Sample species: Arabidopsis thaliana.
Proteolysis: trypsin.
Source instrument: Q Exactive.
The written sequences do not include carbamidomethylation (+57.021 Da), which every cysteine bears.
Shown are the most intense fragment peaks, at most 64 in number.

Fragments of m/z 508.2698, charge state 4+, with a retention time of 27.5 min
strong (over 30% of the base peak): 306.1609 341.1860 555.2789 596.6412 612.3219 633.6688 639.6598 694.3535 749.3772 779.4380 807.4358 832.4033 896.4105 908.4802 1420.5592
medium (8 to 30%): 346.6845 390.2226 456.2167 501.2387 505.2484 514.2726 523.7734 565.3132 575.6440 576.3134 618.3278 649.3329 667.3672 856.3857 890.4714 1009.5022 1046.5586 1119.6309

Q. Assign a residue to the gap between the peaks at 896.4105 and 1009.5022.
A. That is a gap of 113.0917, so it matches leucine or isoleucine (L/I) (residue mass 113.0841).

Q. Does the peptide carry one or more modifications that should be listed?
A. Yes, it carries oxidation on M11.

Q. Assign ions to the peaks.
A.
mz,ion
639.6598,y17+++
596.6412,y16+++
807.4358,b7
896.4105,y8
555.2789,y5
612.3219,y11++
779.4380,a7
306.1609,b5++
832.4033,y8-CH4SO
749.3772,y7
456.2167,y4
1009.5022,y9
505.2484,y9++

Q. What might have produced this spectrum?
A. LEDRPPVITIM(ox)GHVDHGK
Probability correct: 95%

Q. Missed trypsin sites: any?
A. No, none.

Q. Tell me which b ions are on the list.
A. b5 and b7.

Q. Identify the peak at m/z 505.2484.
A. Assignment for m/z 505.2484: y9++, i.e. the last 9 residues (IMGHVDHGK), charge 2+.